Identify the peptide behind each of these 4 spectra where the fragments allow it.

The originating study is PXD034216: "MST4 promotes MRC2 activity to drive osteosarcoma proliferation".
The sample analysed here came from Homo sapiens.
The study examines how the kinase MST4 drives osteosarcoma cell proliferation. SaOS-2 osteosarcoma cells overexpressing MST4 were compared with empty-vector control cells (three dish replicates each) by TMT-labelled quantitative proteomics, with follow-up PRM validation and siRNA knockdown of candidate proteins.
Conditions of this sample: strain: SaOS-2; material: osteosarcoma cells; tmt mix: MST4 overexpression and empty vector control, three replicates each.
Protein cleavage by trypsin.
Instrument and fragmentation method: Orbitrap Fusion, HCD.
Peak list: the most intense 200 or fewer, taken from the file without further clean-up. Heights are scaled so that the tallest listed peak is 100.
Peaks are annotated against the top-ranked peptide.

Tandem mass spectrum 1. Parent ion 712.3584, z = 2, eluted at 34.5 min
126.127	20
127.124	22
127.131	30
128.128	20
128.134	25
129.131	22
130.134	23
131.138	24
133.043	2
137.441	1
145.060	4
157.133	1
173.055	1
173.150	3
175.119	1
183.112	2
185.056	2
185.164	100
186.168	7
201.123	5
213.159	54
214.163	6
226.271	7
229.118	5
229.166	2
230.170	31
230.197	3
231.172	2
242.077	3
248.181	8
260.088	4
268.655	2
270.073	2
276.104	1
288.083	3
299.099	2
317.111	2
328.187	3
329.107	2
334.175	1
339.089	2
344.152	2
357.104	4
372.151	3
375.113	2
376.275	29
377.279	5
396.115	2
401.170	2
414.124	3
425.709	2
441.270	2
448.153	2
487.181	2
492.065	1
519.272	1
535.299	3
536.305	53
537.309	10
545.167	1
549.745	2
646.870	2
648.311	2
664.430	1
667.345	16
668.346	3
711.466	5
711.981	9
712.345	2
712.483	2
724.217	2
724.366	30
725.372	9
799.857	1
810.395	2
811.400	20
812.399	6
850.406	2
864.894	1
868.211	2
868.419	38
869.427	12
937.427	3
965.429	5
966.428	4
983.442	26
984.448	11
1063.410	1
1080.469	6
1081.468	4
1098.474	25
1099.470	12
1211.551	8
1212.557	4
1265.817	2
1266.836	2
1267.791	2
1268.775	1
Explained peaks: no assignments
Possible identities: unidentified

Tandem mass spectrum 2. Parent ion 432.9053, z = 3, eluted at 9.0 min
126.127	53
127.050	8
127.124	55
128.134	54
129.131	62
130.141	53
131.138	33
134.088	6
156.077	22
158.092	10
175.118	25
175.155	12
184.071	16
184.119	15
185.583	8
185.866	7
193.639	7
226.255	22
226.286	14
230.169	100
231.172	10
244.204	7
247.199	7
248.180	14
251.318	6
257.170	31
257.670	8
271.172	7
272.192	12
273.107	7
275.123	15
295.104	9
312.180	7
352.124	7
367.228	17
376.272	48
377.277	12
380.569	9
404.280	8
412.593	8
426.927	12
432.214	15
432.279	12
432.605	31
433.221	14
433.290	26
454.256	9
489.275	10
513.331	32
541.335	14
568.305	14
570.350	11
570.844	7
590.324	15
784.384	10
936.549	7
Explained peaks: 126.127 reporter ion, 127.124 reporter ion, 128.134 reporter ion, 129.131 reporter ion, 130.141 reporter ion, 131.138 reporter ion, 184.119 b1^2+, 230.169 cleaved tag, 231.172 cleaved tag 13C, 257.170 y2^2+, 257.670 y2^2+ 13C, 367.228 b1, 376.272 y1, 377.277 y1 13C, 454.256 b2, 513.331 y2, 568.305 b3, 784.384 b5
Possible identities:
* [TMT6plex]-HSNSEHK[TMT6plex]: 0.55
* another sequence or form: 0.45

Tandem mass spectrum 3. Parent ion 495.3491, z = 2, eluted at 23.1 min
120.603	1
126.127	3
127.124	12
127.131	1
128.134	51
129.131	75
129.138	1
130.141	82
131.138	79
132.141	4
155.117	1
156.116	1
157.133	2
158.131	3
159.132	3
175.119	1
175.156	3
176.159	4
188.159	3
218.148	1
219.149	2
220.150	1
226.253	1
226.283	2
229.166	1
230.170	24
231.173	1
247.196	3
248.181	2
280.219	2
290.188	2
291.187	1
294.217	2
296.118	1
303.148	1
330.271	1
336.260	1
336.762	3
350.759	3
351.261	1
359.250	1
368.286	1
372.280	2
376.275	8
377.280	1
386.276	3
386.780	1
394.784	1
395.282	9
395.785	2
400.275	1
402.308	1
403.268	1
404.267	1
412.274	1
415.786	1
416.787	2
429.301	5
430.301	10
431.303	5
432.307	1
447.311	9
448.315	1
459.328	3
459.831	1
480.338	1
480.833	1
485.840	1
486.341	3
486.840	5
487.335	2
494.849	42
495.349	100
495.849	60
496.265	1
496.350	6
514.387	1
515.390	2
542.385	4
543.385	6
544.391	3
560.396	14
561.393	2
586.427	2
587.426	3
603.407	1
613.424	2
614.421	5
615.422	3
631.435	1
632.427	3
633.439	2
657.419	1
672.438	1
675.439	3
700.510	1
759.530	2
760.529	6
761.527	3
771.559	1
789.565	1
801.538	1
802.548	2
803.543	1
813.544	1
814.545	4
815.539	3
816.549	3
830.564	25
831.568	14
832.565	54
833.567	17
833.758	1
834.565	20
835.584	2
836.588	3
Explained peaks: no assignments
Possible identities: no peptide assigned

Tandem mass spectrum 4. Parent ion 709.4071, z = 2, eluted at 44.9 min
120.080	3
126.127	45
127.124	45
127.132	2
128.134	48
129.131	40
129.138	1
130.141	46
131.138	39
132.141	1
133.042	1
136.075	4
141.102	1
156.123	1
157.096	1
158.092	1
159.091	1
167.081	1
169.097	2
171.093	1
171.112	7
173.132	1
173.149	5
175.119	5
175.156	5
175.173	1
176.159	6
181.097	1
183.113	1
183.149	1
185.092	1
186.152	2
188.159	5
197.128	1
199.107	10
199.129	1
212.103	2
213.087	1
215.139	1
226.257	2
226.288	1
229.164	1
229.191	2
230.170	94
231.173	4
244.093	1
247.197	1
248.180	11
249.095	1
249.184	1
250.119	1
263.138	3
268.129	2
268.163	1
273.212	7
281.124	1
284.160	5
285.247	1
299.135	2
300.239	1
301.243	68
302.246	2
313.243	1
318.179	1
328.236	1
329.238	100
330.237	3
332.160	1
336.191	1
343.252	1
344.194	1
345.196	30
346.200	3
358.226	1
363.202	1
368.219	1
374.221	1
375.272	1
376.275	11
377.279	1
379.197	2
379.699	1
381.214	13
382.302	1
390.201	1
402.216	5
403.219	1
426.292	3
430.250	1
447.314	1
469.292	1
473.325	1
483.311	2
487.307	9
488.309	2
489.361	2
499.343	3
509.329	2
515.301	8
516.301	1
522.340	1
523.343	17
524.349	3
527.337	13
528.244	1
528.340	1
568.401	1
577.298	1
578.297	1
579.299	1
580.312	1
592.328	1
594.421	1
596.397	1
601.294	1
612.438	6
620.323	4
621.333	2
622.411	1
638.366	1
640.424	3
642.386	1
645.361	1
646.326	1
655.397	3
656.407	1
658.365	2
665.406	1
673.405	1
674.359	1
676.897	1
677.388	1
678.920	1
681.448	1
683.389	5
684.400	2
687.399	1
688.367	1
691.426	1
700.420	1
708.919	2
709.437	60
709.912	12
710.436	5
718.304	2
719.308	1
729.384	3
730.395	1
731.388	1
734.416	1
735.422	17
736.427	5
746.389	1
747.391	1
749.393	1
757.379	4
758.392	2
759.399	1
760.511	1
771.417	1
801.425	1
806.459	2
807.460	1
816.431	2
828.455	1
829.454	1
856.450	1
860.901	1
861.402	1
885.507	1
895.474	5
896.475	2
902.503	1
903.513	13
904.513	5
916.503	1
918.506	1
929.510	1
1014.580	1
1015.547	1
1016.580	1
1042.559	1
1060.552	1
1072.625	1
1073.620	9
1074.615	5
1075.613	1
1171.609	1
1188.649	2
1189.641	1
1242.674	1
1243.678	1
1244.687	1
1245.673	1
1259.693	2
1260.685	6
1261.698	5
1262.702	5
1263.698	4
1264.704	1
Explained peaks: no assignments
Possible identities: no peptide assigned